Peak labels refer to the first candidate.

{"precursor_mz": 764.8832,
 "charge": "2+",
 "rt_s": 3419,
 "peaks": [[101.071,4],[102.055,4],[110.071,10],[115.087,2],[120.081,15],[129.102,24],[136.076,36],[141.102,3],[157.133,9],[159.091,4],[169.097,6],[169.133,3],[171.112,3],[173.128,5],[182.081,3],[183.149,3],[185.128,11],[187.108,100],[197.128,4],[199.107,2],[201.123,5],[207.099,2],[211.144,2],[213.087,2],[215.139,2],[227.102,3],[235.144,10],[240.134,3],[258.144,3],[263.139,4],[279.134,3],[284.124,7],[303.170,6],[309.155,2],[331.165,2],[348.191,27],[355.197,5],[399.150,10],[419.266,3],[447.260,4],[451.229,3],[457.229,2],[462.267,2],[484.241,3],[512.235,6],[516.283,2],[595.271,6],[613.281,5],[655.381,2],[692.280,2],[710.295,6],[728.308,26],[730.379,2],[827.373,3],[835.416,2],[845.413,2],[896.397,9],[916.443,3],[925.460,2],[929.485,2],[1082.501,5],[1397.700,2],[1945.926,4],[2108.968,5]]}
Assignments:
187.108 → y2
258.144 → y3
355.197 → y4
1082.501 → y11
185.128 → b2
348.191 → b3
447.260 → b4
730.379 → b7
169.097 → y2-H2O
240.134 → y3-H2O
896.397 → y9-H2O
157.133 → a2
419.266 → a4
169.133 → internal-VP-CO
197.128 → internal-VP
213.087 → internal-DP
215.139 → internal-LT
235.144 → internal-YV-CO
263.139 → internal-YV
284.124 → internal-PAD
399.150 → internal-PADD
512.235 → internal-PADDL
613.281 → internal-PADDLT
136.076 → imm. Y
Peptide matches:
1. AIYVPADDLTDPAPA - very strong, 99%
Modifications: none
Elemental formula: C69H105N15O24
Calculated monoisotopic mass: 1527.7457 Da
Error: +4.0 ppm
Share of listed intensity explained: 59%
Taxon: Mus musculus
Neutral mass: 1527.752 Da
Order not fixed by the main ion series: A1-I2, P5-D7, D8-D11, P14-A15

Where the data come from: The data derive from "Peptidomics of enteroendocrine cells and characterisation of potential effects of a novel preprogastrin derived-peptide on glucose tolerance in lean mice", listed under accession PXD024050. Organism of origin: Mus musculus. Proteolytic digestion was not part of the sample preparation. The measurements were made on Q Exactive.